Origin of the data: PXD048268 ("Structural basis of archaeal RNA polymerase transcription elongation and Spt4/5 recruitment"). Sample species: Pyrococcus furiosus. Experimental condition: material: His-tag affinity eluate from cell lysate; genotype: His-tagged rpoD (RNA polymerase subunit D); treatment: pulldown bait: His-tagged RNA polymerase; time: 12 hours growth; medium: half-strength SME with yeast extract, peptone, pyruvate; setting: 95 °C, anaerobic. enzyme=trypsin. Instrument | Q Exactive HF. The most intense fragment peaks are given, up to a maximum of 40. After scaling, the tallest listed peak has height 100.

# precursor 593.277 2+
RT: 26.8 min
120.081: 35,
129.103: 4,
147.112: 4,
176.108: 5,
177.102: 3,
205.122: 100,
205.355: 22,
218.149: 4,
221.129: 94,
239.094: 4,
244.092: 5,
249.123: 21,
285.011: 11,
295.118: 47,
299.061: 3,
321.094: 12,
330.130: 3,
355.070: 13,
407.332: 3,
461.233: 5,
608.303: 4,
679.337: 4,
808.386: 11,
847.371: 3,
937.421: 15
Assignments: [(147.112, "y1"), (218.149, "y2"), (461.233, "y4"), (608.303, "y5"), (679.337, "y6"), (808.386, "y7"), (937.421, "y8"), (249.123, "b2"), (129.103, "y1-H2O"), (221.129, "a2"), (244.092, "internal NE"), (330.130, "internal EEA"), (120.081, "imm(F)")]
First choice: TFEEAFNEAK
Estimated probability: 0.99
Competing matches: none
PTMs: none | Elemental formula: C53H76N12O19 | Theoretical neutral mass: 1184.5350 Da | Backbone bonds with an ion: 7 of 9 | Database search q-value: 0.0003 | Organism: Pyrococcus furiosus | Observed mass: 1184.539 Da